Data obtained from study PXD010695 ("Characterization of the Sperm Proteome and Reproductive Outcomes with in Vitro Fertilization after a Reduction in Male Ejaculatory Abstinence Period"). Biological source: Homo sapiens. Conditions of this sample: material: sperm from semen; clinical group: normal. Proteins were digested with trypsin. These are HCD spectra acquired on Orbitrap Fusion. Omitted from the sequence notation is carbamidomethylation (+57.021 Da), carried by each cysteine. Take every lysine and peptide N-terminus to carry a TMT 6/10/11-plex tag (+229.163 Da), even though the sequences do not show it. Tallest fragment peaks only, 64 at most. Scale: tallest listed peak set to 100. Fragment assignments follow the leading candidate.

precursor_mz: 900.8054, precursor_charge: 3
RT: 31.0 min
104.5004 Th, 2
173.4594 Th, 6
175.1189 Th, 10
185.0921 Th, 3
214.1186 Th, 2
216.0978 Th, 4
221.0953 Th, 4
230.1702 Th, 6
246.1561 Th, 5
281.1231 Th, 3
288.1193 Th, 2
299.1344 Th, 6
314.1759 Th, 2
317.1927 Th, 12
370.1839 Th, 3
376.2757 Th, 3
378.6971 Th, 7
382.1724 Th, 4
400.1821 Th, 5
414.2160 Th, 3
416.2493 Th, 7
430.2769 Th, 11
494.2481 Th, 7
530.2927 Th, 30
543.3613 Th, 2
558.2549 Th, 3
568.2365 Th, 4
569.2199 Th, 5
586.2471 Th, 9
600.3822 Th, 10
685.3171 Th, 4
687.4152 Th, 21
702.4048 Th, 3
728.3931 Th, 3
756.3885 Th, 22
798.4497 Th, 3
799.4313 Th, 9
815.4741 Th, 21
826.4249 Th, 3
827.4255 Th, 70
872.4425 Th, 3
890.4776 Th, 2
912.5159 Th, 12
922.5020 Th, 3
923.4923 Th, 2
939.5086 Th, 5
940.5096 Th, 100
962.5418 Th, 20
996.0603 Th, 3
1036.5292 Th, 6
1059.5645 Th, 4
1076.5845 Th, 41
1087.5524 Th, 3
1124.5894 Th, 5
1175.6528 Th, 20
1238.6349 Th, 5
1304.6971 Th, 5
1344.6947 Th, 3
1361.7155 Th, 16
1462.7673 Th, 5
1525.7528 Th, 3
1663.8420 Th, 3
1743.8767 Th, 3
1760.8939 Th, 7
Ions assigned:
y1 +R 175.1189
y2 +A 246.1561
y3 +A 317.1927
y4 +I 430.2769
y5 +I 543.3613
y6 +G 600.3822
y7 +S 687.4152
y8 +Q 815.4741
y9 +F 962.5418
y10 +N 1076.5845
y11 +V 1175.6528
y12 +E 1304.6971
y13 +G 1361.7155
y14 +T 1462.7673
y16 +SN 1663.8420
y17 +P 1760.8939
b1 +W 416.2493
b2 +N 530.2927
b4 +PE 756.3885
b5 +A 827.4255
b6 +L 940.5096
b8 +PS 1124.5894
b9 +N 1238.6349
b12 +TGE 1525.7528
y8-NH3 798.4497
y10-NH3 1059.5645
y13-NH3 1344.6947
y17-NH3 1743.8767
y17-NH3^2 872.4425
b6-H2O 922.5020
a4 728.3931
a5 799.4313
a6 912.5159
int(PS) 185.0921
int(VN) 214.1186
int(NT) 216.0978
int(PSN-H2O) 281.1231
int(TGE) 288.1193
int(PSN) 299.1344
int(PSNT) 400.1821
int(PSNTGE) 586.2471
whole tag 230.1702
Leading candidate: WNPEALPSNTGEVNFQSGIIAAR (confidence 99%)
Mods: only the fixed ones
Formula: C117[13C]4H187N32[15N]O37
Calculated monoisotopic mass: 2699.3870 Da
Mass error: +2.7 ppm
Share of listed intensity explained: 86%
Cleavages seen: 21 of 22
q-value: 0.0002
Species: Homo sapiens
Measured neutral mass: 2699.394 Da
Order not shown by the fragments: P3-E4